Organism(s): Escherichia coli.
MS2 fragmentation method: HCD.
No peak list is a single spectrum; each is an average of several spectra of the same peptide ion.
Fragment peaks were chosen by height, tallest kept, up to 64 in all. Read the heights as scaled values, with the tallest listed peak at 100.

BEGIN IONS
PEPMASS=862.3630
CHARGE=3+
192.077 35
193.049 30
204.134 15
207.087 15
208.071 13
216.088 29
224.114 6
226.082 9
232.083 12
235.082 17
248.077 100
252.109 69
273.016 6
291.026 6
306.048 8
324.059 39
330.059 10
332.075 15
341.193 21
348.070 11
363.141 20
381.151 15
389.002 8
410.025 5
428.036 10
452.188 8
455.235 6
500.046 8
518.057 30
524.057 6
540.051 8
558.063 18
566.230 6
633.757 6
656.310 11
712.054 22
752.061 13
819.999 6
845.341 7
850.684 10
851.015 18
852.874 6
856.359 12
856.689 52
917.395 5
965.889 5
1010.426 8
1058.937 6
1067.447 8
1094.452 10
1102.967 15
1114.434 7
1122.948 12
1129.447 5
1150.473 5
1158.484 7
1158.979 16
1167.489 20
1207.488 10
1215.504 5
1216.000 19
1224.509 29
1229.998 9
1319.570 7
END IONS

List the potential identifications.
- HNEANGEENRDGTNNNYSNNHGK, 0.99

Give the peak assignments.
204.134 [y2]; 341.193 [y3]; 455.235 [y4]; 656.310 [y6]; 1319.570 [y12]; 852.874 [y15 2+]; 917.395 [y16 2+]; 1010.426 [y18 2+]; 1067.447 [y19 2+]; 1102.967 [y20 2+]; 1167.489 [y21 2+]; 1224.509 [y22 2+]; 252.109 [b2]; 381.151 [b3]; 452.188 [b4]; 566.230 [b5]; 633.757 [b11 2+]; 1122.948 [b20 2+]; 1058.937 [y19-NH3 2+]; 1094.452 [y20-NH3 2+]; 1158.484 [y21-H2O 2+]; 1158.979 [y21-NH3 2+]; 1215.504 [y22-H2O 2+]; 1216.000 [y22-NH3 2+]; 235.082 [b2-NH3]; 363.141 [b3-H2O]; 1114.434 [b20-NH3 2+]; 224.114 [a2]; 856.359 [parent-H2O 3+]; 856.689 [parent-NH3 3+]

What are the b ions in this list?
b2, b3, b4, b5, b11 and b20.

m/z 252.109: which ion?
The m/z 252.109 peak is b2, meaning the first 2 residues (HN), charge 1+.

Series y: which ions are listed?
y2, y3, y4, y6, y12, y15, y16, y18, y19, y20, y21 and y22.